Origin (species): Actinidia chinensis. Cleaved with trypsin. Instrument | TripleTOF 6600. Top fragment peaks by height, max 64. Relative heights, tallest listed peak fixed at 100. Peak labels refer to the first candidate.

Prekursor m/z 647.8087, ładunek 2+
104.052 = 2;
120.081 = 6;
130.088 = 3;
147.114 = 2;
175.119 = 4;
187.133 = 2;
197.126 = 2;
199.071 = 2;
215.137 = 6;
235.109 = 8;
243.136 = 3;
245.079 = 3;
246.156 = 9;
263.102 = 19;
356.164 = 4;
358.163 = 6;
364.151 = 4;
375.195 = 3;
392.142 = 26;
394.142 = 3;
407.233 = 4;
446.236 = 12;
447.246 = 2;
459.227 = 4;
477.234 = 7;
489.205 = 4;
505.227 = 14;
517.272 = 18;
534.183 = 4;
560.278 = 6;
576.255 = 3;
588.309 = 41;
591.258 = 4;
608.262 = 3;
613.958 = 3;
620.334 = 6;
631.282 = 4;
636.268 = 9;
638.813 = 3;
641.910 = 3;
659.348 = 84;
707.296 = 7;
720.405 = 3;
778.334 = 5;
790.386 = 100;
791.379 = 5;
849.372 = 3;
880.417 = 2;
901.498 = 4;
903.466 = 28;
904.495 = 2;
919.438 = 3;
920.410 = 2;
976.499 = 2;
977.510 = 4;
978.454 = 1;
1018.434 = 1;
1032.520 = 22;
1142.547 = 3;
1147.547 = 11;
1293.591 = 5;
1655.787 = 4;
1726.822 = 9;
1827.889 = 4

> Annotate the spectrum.
y1 (175.119), y2 (246.156), y3 (375.195), y4 (446.236), y5 (517.272), y6 (588.309), y7 (659.348), y8 (790.386), y9 (903.466), y10 (1032.520), y11 (1147.547), b2 (263.102), b3 (392.142), b4 (505.227), b5 (636.268), b6 (707.296), b7 (778.334), b8 (849.372), b9 (920.410), a2 (235.109), a3 (364.151), a4 (477.234), p-H2O^2+ (638.813), internal EL-CO (215.137), internal EL (243.136), internal DE (245.079), internal DEL (358.163), M immonium (104.052), F immonium (120.081)

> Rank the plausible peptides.
1) FDELMAAAAEAR - almost certain, 99%